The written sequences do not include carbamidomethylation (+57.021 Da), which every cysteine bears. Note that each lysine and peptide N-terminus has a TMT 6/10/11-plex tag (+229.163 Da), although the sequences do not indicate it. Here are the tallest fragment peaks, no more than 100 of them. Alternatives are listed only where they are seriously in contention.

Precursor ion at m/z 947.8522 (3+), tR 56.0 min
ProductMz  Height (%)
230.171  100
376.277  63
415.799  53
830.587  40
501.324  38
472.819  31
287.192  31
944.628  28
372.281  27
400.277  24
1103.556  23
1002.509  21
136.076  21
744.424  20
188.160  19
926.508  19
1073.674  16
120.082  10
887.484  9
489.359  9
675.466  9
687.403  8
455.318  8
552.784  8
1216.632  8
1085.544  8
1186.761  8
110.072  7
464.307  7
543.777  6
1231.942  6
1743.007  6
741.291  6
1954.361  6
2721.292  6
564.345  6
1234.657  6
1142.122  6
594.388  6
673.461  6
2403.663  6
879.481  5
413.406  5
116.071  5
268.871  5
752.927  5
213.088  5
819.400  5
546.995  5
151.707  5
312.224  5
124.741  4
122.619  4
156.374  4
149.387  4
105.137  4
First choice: GITWGEETLM[Oxidation]EYLENPKK
Reliability: 99%
Modifications: oxidation on M10 | Elemental formula: C120[13C]12H208N25[15N]3O38S | Theoretical neutral mass: 2840.5239 Da | Precursor mass error: +3.8 ppm | From protein: Cytochrome c (CYCS, P62894) | Residues: 57-74 | Residues whose order the peaks leave open: M10-Y12, P16-K17
Ion assignments: 376.277 (y(1)) | 830.587 (y(3)) | 415.799 (y(3)++) | 944.628 (y(4)) | 472.819 (y(4)++) | 1073.674 (y(5)) | 1186.761 (y(6)) | 287.192 (b(1)) | 400.277 (b(2)) | 501.324 (b(3)) | 687.403 (b(4)) | 744.424 (b(5)) | 1002.509 (b(7)) | 1103.556 (b(8)) | 1216.632 (b(9)) | 464.307 (y(4)-NH3++) | 1085.544 (b(8)-H2O) | 372.281 (a(2)) | 455.318 (int. PK) | 136.076 (imm(Y)) | 230.171 (cleaved tag)

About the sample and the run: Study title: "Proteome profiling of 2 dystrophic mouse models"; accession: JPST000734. The analysed material came from Mus musculus. The sample: strain: C57BL/6 background; material: tibialis anterior muscle; health: mixed: healthy and Duchenne muscular dystrophy models; time: 80 weeks of age; multiplexed genotypes: wild type, mdx, mdx52 (3 mice each); fraction: IEF fraction 66. Enzymatic digestion was performed using trypsin. Mass spectrometer Q Exactive, fragmentation HCD.